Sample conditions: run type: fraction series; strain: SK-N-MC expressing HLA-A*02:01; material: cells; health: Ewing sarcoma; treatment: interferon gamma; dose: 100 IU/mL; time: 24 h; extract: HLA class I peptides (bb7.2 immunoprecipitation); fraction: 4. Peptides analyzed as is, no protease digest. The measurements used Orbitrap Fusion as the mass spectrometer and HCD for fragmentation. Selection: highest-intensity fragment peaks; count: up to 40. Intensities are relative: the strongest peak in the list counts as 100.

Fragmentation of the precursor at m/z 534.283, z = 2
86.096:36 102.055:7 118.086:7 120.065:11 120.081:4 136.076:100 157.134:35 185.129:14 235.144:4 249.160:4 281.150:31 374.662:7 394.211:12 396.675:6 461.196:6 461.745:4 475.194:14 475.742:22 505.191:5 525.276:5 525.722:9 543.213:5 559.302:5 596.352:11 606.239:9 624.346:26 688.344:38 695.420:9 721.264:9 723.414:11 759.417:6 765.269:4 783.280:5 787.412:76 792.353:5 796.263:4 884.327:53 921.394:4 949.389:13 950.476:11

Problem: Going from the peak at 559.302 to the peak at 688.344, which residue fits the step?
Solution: Observed difference: 129.042. Matching residue: glutamate (E). Residue mass: 129.043.

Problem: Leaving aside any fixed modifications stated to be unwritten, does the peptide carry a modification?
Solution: Yes, namely oxidation on M2.

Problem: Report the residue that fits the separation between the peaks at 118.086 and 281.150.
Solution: Delta = 163.064; match: tyrosine (Y) (residue mass 163.063).

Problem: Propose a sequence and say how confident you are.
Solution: {"RM[Oxidation]AALEVYV": "95%"}

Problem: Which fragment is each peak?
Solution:
86.096 imm. L/I
102.055 imm. E
118.086 y1+
136.076 imm. Y
157.134 int AL-CO
185.129 int AL
281.150 y2+
394.211 b7++
475.742 b8++
525.276 parent-H2O++
559.302 b5+
624.346 b6-CH4SO+
688.344 b6+
723.414 b7-CH4SO+
759.417 a7+
787.412 b7+
950.476 b8+

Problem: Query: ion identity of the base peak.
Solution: At m/z 136.076 the ion is imm. Y, which denotes the immonium ion of tyrosine.

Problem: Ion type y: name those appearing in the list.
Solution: y1 and y2.

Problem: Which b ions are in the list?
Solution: b5, b6, b7 and b8.

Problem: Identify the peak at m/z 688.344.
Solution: The ion observed at m/z 688.344 is b6+. It represents the first 6 residues (RMAALE), charge 1+.